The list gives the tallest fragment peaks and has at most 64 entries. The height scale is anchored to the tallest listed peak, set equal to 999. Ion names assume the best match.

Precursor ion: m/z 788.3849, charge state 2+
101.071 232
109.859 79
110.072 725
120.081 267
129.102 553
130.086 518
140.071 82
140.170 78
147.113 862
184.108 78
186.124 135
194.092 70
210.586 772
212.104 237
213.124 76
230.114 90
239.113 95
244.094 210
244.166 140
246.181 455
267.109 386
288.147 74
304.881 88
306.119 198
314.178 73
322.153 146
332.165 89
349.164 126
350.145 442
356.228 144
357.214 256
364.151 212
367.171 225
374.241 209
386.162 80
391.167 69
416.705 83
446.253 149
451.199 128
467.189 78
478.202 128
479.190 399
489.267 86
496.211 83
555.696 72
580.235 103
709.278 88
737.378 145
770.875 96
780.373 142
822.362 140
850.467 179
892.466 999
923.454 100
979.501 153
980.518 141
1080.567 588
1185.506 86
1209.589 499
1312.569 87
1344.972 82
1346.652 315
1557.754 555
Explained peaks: y1 +K (147.113) | y2 +V (246.181) | y3 +Q (374.241) | y4 +D (489.267) | y6 +TF (737.378) | y7 +L (850.467) | y8 +E (979.501) | y9 +T (1080.567) | y10 +E (1209.589) | y11 +H (1346.652) | b2 +QT (230.114) | b3 +H (367.171) | b4 +E (496.211) | y1-H2O (129.102) | y1-NH3 (130.086) | y3-H2O (356.228) | y3-NH3 (357.214) | b2-H2O (212.104) | b3-H2O (349.164) | b3-NH3 (350.145) | b4-H2O (478.202) | b4-NH3 (479.190) | b5-NH3 (580.235) | b6-NH3 (709.278) | b7-NH3 (822.362) | b10-NH3 (1185.506) | b11-H2O (1312.569) | a1 (101.071) | TH internal (239.113) | DQ internal (244.094) | HE internal (267.109) | TFD internal (364.151) | H immonium (110.072) | F immonium (120.081)
Likeliest peptide: QTHETELTFDQVK (0.99)
Modified residues: none; Elemental formula: C68H106N18O25; Error: -1.5 ppm; Matched intensity: 65%; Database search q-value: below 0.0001; Protein's organism: Bacillus subtilis; Observed mass: 1574.755 Da

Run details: Sample from Bacillus subtilis subsp. subtilis str. 168. Sample details: strain: 168. Proteins were proteolysed with trypsin. The instrument was Q Exactive.